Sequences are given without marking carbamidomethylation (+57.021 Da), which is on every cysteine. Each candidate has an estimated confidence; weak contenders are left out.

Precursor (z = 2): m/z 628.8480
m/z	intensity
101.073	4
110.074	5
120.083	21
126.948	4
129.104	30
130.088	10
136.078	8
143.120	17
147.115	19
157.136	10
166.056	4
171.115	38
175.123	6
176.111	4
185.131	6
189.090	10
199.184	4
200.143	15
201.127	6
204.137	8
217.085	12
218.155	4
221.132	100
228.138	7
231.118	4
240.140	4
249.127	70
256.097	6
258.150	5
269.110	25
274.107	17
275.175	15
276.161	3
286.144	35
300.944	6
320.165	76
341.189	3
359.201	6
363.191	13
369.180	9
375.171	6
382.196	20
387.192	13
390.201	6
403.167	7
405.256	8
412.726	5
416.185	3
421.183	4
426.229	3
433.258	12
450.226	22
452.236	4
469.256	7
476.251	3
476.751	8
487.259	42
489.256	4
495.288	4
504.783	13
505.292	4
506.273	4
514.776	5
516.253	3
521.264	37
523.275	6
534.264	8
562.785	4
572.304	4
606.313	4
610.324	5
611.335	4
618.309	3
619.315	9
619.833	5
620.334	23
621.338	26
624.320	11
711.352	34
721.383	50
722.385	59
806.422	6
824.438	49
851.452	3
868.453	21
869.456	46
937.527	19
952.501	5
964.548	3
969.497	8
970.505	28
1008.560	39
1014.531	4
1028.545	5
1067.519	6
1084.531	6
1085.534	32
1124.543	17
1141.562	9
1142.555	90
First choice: TFAIISHPDAGK
Probability correct: 99%
Formula: C57H89N15O17 | Cleavages seen: 10 of 11 | Neutral mass: 1255.681 Da
Annotation: {"a2": 221.132, "b3": 320.165, "b2": 249.127, "y8": 824.438, "y5": 487.259, "y10": 1008.560, "y7": 711.352, "y1-H2O": 129.104, "precursor-NH3²⁺": 620.334, "Imm-F": 120.083, "y1": 147.115, "y9": 937.527, "y3": 275.175, "y10²⁺": 504.783, "y6": 624.320, "y1-NH3": 130.088, "y2": 204.137, "y4": 390.201, "y8-H2O": 806.422, "precursor-H2O²⁺": 619.833, "y3-NH3": 258.150, "Imm-H": 110.074, "y8²⁺": 412.726, "b2-H2O": 231.118, "y6-H2O": 606.313}

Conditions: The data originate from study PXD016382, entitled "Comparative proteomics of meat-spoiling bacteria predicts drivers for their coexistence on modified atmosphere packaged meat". The proteins were cleaved with trypsin. The instrument in this experiment was Q Exactive HF-X; ions were fragmented by HCD.